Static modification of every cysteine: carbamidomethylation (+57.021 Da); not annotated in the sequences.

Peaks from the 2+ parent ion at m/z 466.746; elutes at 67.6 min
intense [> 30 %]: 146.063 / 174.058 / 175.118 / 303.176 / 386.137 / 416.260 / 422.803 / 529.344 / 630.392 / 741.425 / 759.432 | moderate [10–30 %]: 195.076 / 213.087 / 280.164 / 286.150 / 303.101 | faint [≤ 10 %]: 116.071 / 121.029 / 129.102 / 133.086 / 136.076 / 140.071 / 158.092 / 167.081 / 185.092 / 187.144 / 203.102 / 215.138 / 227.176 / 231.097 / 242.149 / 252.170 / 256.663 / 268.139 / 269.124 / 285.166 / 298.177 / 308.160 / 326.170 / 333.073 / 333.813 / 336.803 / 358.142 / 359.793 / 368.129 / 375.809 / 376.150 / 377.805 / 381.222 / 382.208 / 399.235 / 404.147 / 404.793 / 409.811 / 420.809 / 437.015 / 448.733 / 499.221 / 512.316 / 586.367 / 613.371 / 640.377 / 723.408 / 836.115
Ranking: {"(+42.01)-METLLQR": "99%"}
Modified residues: acetylation on the N-terminus
Share of listed intensity explained: 77%
Bond coverage: 6 of 6
Protein match: AT-rich interactive domain-containing protein 3A (ARID3A, Q99856)
Residues: 7-13
Precursor neutral mass: 931.477 Da
Peak assignments: y3 (416.260) | y5 (630.392) | y2 (303.176) | a1 (146.063) | y4 (529.344) | y6 (759.432) | y1 (175.118) | b1 (174.058) | y6-H2O (741.425) | b3-H2O (386.137) | y2-NH3 (286.150) | internal ET-H2O (213.087) | b2 (303.101) | y3-NH3 (399.235) | b4-H2O (499.221) | b3 (404.147) | internal LQ (242.149) | y4-NH3 (512.316) | internal TL-CO (187.144) | a3 (376.150) | internal TL (215.138) | y2-H2O (285.166) | internal ET-CO (203.102) | internal LL (227.176) | y1-NH3 (158.092) | y5-NH3 (613.371) | y4-NH3^2 (256.663) | internal ET (231.097)

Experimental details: The material is from Homo sapiens. Precursor fragmentation: HCD.